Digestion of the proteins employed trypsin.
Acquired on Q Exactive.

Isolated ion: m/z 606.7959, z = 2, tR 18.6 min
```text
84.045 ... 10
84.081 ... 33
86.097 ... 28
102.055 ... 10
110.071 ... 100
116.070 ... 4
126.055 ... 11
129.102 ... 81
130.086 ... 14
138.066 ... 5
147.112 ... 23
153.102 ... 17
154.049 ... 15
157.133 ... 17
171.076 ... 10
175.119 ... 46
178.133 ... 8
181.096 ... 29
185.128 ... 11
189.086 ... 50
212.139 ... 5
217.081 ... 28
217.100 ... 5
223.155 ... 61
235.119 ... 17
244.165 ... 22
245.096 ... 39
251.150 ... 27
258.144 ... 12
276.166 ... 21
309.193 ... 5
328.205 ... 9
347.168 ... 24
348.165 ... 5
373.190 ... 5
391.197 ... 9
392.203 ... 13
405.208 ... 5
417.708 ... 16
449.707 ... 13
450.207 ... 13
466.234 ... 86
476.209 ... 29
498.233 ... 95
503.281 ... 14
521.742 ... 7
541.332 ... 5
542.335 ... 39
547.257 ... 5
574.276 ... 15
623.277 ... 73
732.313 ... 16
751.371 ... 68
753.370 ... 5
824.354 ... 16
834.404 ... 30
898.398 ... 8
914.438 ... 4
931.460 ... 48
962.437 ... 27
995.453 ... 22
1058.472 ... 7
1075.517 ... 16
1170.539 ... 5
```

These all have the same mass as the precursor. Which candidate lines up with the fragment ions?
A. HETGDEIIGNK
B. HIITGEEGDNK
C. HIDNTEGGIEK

HIDNTEGGIEK (C).

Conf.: very high
Annotation:
ion	m/z
y1	147.112
y5	503.281
y9	962.437
y10	1075.517
b2	251.150
b8	824.354
y1-H2O	129.102
y1-NH3	130.086
y2-H2O	258.144
b3-H2O	348.165
a2	223.155
imm. E-H2O	84.045
imm. K-NH3	84.081
imm. L/I	86.097
imm. E	102.055
imm. H	110.071
Further peaks fit a co-eluting peptide: SEPM[Oxidation]KFEGDR (2+), giving y1 175.119, b2 217.081, y3 347.168, y4 476.209, y5 623.277, y6 751.371, y8 995.453